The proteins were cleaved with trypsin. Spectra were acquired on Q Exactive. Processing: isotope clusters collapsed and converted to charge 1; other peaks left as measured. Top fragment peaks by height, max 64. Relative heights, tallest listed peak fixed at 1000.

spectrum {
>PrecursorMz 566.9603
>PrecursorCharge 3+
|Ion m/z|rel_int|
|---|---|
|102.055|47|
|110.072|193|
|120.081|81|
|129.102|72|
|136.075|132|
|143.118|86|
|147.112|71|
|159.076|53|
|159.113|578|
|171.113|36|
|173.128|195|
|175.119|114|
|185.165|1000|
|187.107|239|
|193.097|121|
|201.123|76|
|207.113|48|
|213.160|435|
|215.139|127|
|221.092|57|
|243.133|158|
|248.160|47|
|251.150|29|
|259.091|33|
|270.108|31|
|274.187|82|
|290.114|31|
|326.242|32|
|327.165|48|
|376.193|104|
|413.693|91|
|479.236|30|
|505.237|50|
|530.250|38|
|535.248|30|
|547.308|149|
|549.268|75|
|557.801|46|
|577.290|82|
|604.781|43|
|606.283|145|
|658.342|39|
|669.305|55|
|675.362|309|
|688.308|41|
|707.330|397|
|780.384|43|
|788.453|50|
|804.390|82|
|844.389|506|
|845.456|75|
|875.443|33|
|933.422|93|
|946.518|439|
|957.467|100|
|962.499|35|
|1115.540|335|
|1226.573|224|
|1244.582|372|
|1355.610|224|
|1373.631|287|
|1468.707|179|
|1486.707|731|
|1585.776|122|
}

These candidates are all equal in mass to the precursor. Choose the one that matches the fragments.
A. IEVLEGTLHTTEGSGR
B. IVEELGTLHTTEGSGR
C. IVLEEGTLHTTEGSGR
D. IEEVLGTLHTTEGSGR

Pick C, IVLEEGTLHTTEGSGR. The b and y ions that match come to 13 for A, 13 for B, 15 for C and 12 for D.

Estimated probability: 0.99
Labelled peaks: y1+ +R = 175.119, y4+ +GSG = 376.193, y5+ +E = 505.237, y6+ +T = 606.283, y7+ +T = 707.330, y8+ +H = 844.389, y9+ +L = 957.467, y9++ = 479.236, y11+ +GT = 1115.540, y12+ +E = 1244.582, y13+ +E = 1373.631, y14+ +L = 1486.707, y15+ +V = 1585.776, b2+ +IV = 213.160, b3+ +L = 326.242, y8-H2O++ = 413.693, y11-H2O++ = 549.268, y12-H2O+ = 1226.573, y13-H2O+ = 1355.610, y14-H2O+ = 1468.707, a2+ = 185.165, internal-GT = 159.076, internal-TL = 215.139, internal-LE = 243.133, internal-LH = 251.150, internal-EE = 259.091, imm E = 102.055, imm H = 110.072